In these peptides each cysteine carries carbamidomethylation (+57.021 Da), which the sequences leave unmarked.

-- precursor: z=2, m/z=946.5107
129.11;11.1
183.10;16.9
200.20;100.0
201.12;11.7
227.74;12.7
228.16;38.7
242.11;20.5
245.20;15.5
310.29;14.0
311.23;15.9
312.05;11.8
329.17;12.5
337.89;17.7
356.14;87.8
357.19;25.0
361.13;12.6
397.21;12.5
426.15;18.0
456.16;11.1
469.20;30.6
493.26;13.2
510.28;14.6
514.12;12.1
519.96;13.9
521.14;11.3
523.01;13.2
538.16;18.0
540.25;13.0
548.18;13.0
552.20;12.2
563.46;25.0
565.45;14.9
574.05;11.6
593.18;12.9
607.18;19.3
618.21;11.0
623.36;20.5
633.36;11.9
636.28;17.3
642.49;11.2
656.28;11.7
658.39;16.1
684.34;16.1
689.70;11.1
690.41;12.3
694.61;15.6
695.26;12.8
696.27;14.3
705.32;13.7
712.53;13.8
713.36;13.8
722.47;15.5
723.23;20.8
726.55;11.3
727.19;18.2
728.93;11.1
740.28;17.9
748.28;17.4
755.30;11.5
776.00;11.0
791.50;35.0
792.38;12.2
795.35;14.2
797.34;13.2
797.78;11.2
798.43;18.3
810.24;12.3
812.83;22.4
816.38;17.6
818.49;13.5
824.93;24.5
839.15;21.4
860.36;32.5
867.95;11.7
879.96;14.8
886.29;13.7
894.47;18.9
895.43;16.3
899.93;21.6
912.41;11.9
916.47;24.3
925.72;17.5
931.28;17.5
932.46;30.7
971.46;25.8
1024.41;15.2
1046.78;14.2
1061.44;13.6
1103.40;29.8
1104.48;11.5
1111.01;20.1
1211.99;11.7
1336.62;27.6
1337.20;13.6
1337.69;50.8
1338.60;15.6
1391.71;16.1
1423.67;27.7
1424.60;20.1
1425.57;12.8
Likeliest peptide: NIQISPTNLNLSSSLYK (99%)
PTMs: none | Elemental formula: C83H138N22O28 | Calculated mass: 1891.0051 Da | Share of listed intensity explained: 26% | Bond coverage: 9 of 16 | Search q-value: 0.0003 | Protein: Glutamine--fructose-6-phosphate aminotransferase [isomerizing] (glmS, Q119B0) | Protein positions: 292-308 | Species: Trichodesmium erythraeum | Residues the ladder does not order: N1-I2, P6-N8, S14-K17
Peak assignments: 200.20 [a2]; 356.14 [b3]; 228.16 [b2]; 469.20 [b4]; 1423.67 [y13]; 1336.62 [y12]; 357.19 [b3 M+1]; 1424.60 [y13 M+1]; 538.16 [b5-H2O]; 636.28 [b6-NH3]; 684.34 [y6]; 1024.41 [y9]; 510.28 [y4]; 712.53 [y13(2+)]; 797.34 [y7]; 456.16 [y8(2+)]

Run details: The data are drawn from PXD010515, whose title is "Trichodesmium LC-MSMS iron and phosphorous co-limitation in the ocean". The biological source of the sample is Trichodesmium erythraeum IMS101. Proteolysis was carried out with trypsin. Instrument used: Orbitrap Fusion. Low-resolution MS/MS; allow 0.5 m/z on fragment masses.